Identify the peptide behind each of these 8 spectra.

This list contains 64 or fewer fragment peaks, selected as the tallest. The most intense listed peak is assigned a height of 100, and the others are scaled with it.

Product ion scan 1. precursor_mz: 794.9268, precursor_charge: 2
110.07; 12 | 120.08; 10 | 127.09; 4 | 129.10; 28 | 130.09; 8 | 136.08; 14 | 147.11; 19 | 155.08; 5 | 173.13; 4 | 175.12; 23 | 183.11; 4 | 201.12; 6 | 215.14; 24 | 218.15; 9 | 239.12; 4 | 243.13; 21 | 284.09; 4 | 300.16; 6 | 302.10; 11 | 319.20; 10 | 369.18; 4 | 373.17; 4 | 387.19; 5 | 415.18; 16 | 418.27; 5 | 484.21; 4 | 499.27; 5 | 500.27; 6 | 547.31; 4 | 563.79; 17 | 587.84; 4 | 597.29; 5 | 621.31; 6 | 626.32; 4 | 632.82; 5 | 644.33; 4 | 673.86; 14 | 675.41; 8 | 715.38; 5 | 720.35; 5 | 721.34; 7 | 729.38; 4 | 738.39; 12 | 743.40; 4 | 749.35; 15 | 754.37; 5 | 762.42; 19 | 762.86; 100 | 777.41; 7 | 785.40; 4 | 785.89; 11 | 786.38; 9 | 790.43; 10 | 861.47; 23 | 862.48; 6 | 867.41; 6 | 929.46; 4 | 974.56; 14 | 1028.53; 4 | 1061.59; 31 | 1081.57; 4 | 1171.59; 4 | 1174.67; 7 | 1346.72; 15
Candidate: LEGDLSLADKEVTAK [0.99]
Share of listed intensity explained: 49%
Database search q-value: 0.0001
Organism: Homo sapiens
Order not fixed by the main ion series: none
What each peak is:
147.11: y1
218.15: y2
319.20: y3
418.27: y4
547.31: y5
675.41: y6
790.43: y7
861.47: y8
974.56: y9
1061.59: y10
1174.67: y11
587.84: y11²⁺
1346.72: y13
673.86: y13²⁺
738.39: y14²⁺
243.13: b2
300.16: b3
415.18: b4
1171.59: b11
129.10: y1-H2O
130.09: y1-NH3
201.12: y2-NH3
729.38: y14-H2O²⁺
597.29: b6-H2O
215.14: a2
387.19: a4
284.09: int(EGD-H2O)
302.10: int(EGD)
373.17: int(DKE)

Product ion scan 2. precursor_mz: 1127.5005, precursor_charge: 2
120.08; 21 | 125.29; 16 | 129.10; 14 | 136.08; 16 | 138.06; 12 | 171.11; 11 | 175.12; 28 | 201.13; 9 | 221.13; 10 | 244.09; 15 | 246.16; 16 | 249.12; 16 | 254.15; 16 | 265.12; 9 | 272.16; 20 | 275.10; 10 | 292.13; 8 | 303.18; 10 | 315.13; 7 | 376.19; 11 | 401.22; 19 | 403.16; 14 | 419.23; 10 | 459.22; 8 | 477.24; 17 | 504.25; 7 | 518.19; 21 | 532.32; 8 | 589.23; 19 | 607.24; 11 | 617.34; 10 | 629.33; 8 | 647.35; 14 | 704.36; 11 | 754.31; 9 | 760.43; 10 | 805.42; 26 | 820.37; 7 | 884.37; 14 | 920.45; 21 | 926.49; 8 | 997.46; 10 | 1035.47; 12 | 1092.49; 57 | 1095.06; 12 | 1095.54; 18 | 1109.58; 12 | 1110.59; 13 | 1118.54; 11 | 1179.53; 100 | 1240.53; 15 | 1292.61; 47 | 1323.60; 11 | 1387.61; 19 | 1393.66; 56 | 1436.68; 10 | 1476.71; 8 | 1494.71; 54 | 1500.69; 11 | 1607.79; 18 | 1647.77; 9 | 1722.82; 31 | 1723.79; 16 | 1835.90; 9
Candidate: EYQDAFLFNELKGETM[Oxidation]DTS [0.90]
Share of listed intensity explained: 20%
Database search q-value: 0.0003
Organism: Homo sapiens
Order not fixed by the main ion series: E1-A5, N9-E10, K12-S19
What each peak is:
884.37: y8
997.46: y9
1240.53: y11
1387.61: y12
1500.69: y13
1647.77: y14
607.24: b5
754.31: b6
820.37: y8-CH4SO
275.10: b2-H2O
403.16: b3-H2O
518.19: b4-H2O
589.23: b5-H2O
265.12: a2
120.08: imm. F
136.08: imm. Y

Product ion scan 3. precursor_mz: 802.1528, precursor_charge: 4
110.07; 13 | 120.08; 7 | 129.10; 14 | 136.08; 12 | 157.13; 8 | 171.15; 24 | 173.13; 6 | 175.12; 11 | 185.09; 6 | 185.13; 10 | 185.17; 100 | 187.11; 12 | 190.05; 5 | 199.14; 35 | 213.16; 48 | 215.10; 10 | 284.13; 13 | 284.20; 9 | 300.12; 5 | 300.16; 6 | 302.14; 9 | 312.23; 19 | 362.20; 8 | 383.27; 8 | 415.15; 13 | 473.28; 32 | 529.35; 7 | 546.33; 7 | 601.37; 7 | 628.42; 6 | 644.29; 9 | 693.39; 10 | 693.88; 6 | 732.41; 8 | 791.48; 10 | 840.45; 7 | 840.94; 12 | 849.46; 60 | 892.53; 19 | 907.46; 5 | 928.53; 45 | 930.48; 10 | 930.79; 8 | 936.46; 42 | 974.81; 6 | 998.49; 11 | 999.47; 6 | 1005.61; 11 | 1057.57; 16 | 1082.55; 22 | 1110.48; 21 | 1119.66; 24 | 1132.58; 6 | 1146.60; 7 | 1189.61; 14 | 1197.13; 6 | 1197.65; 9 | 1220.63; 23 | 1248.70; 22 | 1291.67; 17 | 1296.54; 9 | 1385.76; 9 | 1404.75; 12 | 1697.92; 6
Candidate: VLADPSDDTKGFFDPNTHENLTYVQLLR [0.99]
Share of listed intensity explained: 57%
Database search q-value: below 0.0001
Organism: Homo sapiens
Order not fixed by the main ion series: V1-L2, P5-D8, G11-D14, P15-T17, Q25-L27
What each peak is:
175.12: y1
529.35: y4
628.42: y5
791.48: y6
892.53: y7
1005.61: y8
1119.66: y9
1248.70: y10
1385.76: y11
1697.92: y14
849.46: y14²⁺
1082.55: y18²⁺
1146.60: y19²⁺
1197.13: y20²⁺
936.46: y24³⁺
974.81: y25³⁺
998.49: y26³⁺
213.16: b2
284.20: b3
840.45: y14-H2O²⁺
840.94: y14-NH3²⁺
185.17: a2
157.13: int(LA-CO)
185.09: int(PS)
185.13: int(LA)
284.13: int(ADP)
300.12: int(DPS)
300.16: int(LAD)
415.15: int(DPSD)
644.29: int(PSDDTK)
110.07: imm. H
120.08: imm. F
136.08: imm. Y

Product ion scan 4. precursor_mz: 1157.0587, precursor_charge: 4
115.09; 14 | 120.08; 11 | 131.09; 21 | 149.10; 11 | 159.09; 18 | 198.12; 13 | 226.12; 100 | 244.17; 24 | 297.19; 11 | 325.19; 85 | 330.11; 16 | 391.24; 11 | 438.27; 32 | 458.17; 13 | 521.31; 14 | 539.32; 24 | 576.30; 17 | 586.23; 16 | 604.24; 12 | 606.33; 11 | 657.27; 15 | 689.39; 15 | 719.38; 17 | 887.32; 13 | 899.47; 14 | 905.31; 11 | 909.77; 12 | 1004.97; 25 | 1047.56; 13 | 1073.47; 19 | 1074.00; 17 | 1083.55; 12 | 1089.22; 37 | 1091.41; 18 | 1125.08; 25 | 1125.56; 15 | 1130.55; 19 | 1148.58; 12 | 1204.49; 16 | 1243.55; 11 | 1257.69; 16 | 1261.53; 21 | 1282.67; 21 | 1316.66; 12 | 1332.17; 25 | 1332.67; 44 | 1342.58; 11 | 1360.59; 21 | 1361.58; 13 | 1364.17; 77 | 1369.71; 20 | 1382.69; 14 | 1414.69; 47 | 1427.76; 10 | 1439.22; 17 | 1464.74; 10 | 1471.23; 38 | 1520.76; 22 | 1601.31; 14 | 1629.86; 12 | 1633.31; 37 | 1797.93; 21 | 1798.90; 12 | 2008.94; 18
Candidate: EAM[Oxidation]QQADDWLGVPQVITPEEIIHPDVDEHSVM[Oxidation]TYLSQFPK [0.90]
Share of listed intensity explained: 72%
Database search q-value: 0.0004
Organism: Homo sapiens
Order not fixed by the main ion series: E1-Q5, A6-W9, P13-Q14, P18-H23, P24-V26, D27-H29, S30-V31, M32-L35, S36-Q37, P39-K40
What each peak is:
244.17: y2
391.24: y3
606.33: y5
1130.55: y9
1316.66: y11
2008.94: y17
1004.97: y17²⁺
1364.17: y23²⁺
909.77: y23³⁺
1414.69: y24²⁺
1471.23: y25²⁺
1520.76: y26²⁺
1633.31: y28²⁺
1089.22: y28³⁺
604.24: b5
1091.41: b9
1204.49: b10
1261.53: b11
1360.59: b12
1464.74: b26²⁺
1332.17: y23-CH4SO²⁺
1382.69: y24-CH4SO²⁺
1439.22: y25-CH4SO²⁺
1601.31: y28-CH4SO²⁺
330.11: b3-H2O
458.17: b4-H2O
586.23: b5-H2O
657.27: b6-H2O
887.32: b8-H2O
1342.58: b12-H2O
198.12: int(PQ-CO)
226.12: int(PQ)
325.19: int(VPQ)
438.27: int(PQVI)
539.32: int(PQVIT)
719.38: int(PEEIIH)
120.08: imm. F
159.09: imm. W
1332.67: y23-CH4SO²⁺ M+1

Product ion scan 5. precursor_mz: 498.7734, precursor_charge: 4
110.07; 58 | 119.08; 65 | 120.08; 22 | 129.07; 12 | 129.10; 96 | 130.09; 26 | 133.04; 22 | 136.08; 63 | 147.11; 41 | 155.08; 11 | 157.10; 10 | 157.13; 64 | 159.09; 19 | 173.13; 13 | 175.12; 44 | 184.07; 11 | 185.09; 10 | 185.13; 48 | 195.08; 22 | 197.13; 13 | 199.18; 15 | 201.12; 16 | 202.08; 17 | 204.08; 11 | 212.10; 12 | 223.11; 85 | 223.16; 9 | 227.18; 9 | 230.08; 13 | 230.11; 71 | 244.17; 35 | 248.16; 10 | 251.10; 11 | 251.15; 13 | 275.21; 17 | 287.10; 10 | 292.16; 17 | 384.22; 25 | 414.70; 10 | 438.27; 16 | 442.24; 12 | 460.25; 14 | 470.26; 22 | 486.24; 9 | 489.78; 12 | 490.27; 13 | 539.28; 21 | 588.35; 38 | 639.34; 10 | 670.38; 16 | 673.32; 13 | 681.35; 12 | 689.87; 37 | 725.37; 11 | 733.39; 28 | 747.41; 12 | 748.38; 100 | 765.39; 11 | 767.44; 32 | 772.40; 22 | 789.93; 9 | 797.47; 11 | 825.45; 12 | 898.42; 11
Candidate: TQIALSPNNHEVHIYKK [0.99]
Share of listed intensity explained: 32%
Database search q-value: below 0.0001
Organism: Homo sapiens
Order not fixed by the main ion series: T1-Q2, I3-A4, P7-N8, N9-I14
What each peak is:
147.11: y1
275.21: y2
438.27: y3
689.87: y11²⁺
460.25: y11³⁺
733.39: y12²⁺
789.93: y13²⁺
230.11: b2
825.45: b8
129.10: y1-H2O
130.09: y1-NH3
681.35: y11-NH3²⁺
212.10: b2-H2O
110.07: imm. H
136.08: imm. Y

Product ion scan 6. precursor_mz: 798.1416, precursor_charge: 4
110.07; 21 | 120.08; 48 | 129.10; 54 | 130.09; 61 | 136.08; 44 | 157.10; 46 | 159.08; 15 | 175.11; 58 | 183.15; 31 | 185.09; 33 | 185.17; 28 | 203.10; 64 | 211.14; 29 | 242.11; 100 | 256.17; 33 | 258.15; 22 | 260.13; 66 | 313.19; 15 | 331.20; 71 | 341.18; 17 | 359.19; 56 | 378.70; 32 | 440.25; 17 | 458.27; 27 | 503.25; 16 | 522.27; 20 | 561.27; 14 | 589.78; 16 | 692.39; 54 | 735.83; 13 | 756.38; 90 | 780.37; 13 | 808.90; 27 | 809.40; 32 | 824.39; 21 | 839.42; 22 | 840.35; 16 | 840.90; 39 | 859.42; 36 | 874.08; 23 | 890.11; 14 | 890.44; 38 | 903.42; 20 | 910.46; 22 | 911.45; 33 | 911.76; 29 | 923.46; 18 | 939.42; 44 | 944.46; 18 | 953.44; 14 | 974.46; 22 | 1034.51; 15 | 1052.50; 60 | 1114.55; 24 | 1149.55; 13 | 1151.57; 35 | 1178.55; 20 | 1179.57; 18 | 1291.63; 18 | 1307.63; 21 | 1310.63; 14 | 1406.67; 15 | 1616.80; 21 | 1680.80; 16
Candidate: TTGVVLDSGDGVTHAVPIYEGFAM[Oxidation]PHSIM[Oxidation]R [0.90]
Share of listed intensity explained: 74%
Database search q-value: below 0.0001
Order not fixed by the main ion series: L6-A15, P17-I18, Y19-E20, P25-H26, S27-R30
What each peak is:
522.27: y4
756.38: y6
378.70: y6²⁺
903.42: y7
974.46: y8
561.27: y9²⁺
1178.55: y10
589.78: y10²⁺
735.83: y12²⁺
1680.80: y14
840.90: y14²⁺
890.44: y15²⁺
911.45: y25³⁺
944.46: y26³⁺
203.10: b2
260.13: b3
359.19: b4
458.27: b5
890.11: b26³⁺
692.39: y6-CH4SO
839.42: y7-CH4SO
910.46: y8-CH4SO
1406.67: y12-CH4SO
1616.80: y14-CH4SO
808.90: y14-CH4SO²⁺
1114.55: y20-NH3²⁺
185.09: b2-H2O
242.11: b3-H2O
341.18: b4-H2O
440.25: b5-H2O
175.11: a2
331.20: a4
129.10: int(GV-CO)
157.10: int(GV)
159.08: int(TG)
183.15: int(PI-CO)
211.14: int(PI)
256.17: int(GVV)
258.15: int(TGV)
503.25: int(PIYE)
110.07: imm. H
120.08: imm. F
136.08: imm. Y
809.40: y14-CH4SO²⁺ M+1

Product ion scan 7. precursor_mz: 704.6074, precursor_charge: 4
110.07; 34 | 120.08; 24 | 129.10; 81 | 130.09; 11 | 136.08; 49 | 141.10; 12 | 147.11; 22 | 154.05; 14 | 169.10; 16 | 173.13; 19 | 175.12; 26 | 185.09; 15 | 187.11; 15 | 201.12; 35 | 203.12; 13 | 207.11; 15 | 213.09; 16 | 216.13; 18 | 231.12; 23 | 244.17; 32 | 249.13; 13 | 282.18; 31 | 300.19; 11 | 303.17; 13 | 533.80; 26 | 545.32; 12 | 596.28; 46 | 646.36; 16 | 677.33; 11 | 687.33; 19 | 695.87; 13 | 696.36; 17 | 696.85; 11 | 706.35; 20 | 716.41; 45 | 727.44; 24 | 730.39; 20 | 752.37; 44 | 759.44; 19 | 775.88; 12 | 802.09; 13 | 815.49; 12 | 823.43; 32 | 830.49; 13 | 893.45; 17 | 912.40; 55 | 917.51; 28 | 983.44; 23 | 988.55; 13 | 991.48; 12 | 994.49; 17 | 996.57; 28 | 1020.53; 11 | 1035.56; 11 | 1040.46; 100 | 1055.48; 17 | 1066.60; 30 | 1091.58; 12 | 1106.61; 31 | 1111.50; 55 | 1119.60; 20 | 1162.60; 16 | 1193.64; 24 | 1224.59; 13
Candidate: ISM[Oxidation]PDVDLHLKGPNVKGEYDVTM[Oxidation]PK [0.90]
Share of listed intensity explained: 27%
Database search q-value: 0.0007
Organism: Homo sapiens
Order not fixed by the main ion series: I1-S2, P4-K11, G12-K16, G17-Y19, D20-M23
What each peak is:
147.11: y1
244.17: y2
706.35: y6
1055.48: y9
775.88: y14²⁺
823.43: y22³⁺
201.12: b2
129.10: y1-H2O
130.09: y1-NH3
991.48: y9-CH4SO
1119.60: y20-H2O²⁺
173.13: a2
677.33: int(PDVDLH)
110.07: imm. H
136.08: imm. Y

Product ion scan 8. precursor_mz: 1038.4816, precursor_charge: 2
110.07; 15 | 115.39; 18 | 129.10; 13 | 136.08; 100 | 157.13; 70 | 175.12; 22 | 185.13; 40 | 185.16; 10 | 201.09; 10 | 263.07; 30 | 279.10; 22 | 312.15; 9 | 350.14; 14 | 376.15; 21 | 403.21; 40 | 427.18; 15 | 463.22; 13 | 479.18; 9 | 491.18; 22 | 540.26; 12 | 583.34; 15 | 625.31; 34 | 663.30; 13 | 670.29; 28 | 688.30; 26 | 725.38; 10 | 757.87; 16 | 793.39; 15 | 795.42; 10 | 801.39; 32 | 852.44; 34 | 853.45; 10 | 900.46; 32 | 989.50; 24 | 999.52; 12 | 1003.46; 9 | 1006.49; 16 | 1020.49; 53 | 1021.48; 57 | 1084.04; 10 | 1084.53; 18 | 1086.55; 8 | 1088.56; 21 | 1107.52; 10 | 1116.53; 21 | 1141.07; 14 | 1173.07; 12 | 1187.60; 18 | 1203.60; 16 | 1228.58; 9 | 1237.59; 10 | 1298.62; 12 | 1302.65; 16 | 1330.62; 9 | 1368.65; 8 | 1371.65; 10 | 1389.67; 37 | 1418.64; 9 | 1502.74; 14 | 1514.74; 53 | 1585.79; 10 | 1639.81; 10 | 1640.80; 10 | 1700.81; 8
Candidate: M[Oxidation]DIDAPDVDVHGPDWHLK [0.99]
Share of listed intensity explained: 27%
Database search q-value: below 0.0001
Organism: Homo sapiens
Order not fixed by the main ion series: M1-D2, P6-D7, P13-D14, W15-K18
What each peak is:
583.34: y4
795.42: y6
852.44: y7
989.50: y8
1088.56: y9
1203.60: y10
1302.65: y11
1514.74: y13
757.87: y13²⁺
1585.79: y14
793.39: y14²⁺
1700.81: y15
263.07: b2
376.15: b3
491.18: b4
129.10: y1-H2O
312.15: b3-CH4SO
427.18: b4-CH4SO
110.07: imm. H

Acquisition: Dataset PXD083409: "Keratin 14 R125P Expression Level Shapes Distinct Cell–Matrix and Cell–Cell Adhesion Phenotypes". Taxonomy: Homo sapiens. The study asks how the expression level of the dominant keratin 14 R125P mutation, which causes epidermolysis bullosa simplex, reshapes the adhesome and matrisome. Integrin adhesion complexes were isolated from isogenic human keratinocyte lines expressing defined ratios of wild-type and mutant K14 and quantified by label-free spectral-count proteomics. Sample conditions: material: integrin adhesion complexes from keratinocytes; time: 72 h culture; extract: DTBP-crosslinked integrin adhesion complex isolation, in-gel trypsin digestion. Proteins were cut into peptides with trypsin. Note that the instrument was Q Exactive HF.